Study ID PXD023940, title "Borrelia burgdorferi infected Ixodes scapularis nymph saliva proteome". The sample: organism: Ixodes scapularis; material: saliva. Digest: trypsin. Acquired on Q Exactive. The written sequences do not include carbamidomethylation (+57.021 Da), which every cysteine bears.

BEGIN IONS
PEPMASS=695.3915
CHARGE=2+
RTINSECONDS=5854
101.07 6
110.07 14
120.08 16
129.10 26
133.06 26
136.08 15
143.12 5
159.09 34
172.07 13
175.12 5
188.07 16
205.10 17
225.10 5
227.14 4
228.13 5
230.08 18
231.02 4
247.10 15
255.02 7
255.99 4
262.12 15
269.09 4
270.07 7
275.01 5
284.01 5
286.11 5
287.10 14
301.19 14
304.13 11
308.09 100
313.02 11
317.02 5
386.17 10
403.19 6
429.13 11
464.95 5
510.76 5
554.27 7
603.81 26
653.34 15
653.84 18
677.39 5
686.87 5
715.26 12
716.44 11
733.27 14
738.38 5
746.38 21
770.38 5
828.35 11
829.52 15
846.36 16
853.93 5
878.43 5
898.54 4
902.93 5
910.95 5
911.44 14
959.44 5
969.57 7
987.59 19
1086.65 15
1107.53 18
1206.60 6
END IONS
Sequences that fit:
- KVFLDLLSAVGNN [99%]
Modified residues: none
Formula: C63H104N16O19
Calculated mass: 1388.7664 Da
Intensity explained: 26%
Bonds covered: 6 of 12
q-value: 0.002
Peptide ends: one end was not made by the enzyme
Residues the ladder does not order: K1-L6, S8-A9
Fragment ions:
- imm(F), 120.08
- y1, 133.06
- internal AVG, 228.13
- y2-NH3, 230.08
- y2, 247.10
- y3-H2O, 286.11
- y3-NH3, 287.10
- y3, 304.13
- y4-NH3, 386.17
- y4, 403.19
- p-NH3²⁺, 686.87
- b6, 716.44
- b7, 829.52
- b8-H2O, 898.54
- b9-H2O, 969.57
- b9, 987.59
- b10, 1086.65